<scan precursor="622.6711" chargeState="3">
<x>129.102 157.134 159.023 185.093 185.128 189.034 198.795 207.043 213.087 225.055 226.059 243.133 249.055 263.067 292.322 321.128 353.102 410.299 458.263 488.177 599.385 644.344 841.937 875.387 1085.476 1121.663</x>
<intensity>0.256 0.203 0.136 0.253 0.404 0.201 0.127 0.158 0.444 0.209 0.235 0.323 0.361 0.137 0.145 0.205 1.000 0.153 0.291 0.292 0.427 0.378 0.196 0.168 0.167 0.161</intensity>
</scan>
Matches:
#1 LALEILKDNPDWPVDK | 90%
Mods: none; Molecular formula: C86H136N20O26; Calculated mass: 1864.9935 Da; Error: -1.1 ppm; Intensity explained: 24%; Backbone bonds with an ion: 4 of 15; Measured neutral mass: 1864.991 Da; Order not fixed by the main ion series: L1-A2, L3-K7, D8-D11, P13-K16
Ion assignments: y1-H2O (129.102); a2 (157.134); b2 (185.128); y4 (458.263); y5 (644.344); y9 (1085.476)

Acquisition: This sample is of Flavobacterium johnsoniae origin. Recorded for this sample: strain: CJ1827 (streptomycin-resistant derivative of ATCC 17061); material: cell lysate; medium: Casitone Yeast Extract (CYE); extract: anti-GFP co-immunoprecipitation after DSSO cross-linking. Protein cleavage by trypsin. What were the spectra measured on? Q Exactive Plus. Multiply charged fragments may be listed at their singly charged m/z, since the data were charge-deconvoluted.